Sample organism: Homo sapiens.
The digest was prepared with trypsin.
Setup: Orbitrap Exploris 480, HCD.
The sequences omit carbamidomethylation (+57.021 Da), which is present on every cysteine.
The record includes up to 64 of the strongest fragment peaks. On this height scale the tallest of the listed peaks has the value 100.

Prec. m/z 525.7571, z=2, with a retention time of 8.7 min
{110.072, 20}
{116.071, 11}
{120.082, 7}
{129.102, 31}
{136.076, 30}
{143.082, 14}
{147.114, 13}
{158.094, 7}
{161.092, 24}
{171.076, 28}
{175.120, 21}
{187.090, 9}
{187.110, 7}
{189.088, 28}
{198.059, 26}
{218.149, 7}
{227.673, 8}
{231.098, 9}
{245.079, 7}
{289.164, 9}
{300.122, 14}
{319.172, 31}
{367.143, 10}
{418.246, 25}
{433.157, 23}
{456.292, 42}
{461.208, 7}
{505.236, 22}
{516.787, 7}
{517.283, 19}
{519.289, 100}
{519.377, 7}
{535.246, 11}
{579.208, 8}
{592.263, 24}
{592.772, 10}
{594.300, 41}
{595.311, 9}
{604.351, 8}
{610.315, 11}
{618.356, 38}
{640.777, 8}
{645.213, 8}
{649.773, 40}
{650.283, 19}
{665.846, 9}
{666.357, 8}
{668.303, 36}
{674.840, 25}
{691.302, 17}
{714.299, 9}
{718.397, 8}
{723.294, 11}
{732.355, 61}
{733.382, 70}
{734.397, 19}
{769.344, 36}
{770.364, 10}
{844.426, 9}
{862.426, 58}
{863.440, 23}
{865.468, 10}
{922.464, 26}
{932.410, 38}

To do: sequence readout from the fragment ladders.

Precursor m/z = 525.7571, charge = 2+, neutral mass = 1049.500 Da.

The y series is read from the C-terminus and starts from water plus a proton (19.018):
y1 175.120: +156.102 = R
y3 319.172: +144.052 = tentatively G + S, order unknown
y4 418.246: +99.074 = V
y5 519.289: +101.043 = T
y6 618.356: +99.067 = V
y7 733.382: +115.026 = D
y8 862.426: +129.044 = E
From the end of the y ladder to the whole peptide (MH+): 188.08 = tentatively G + M, or S + T, order unknown

The b-ion series, read from the N-terminus, with a start of 1.007 (one proton):
b2 189.088: +188.081 = tentatively G + M, or S + T, order unknown
b4 433.157: +244.069 = tentatively D + E, or M(+15.99) + P, order unknown
b 732.355: +299.198 = a gap of unknown composition
From the last b ion to the whole peptide (MH+, less water): 300.14 = tentatively H + Y, or N + W, order unknown

So far the sequence reads <gap 188.081>EDVTV<gap 144.052>R, with masses in place of the unread parts.

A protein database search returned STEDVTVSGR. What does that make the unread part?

188.081 Da is ST, whose residues add up to 188.080.
144.052 Da is SG, whose residues add up to 144.053.
Peptide mass: 1049.499 Da (calculated).

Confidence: 99%
Annotated peaks:
y(1)-NH3 158.094
a(2) 161.092
b(2)-H2O 171.076
y(1) 175.120
b(2) 189.088
int(TE) 231.098
int(ED) 245.079
b(3)-H2O 300.122
y(3) 319.172
y(4) 418.246
b(4) 433.157
y(5) 519.289
y(6) 618.356
b(7) 732.355
y(7) 733.382
y(8)-H2O 844.426
y(8) 862.426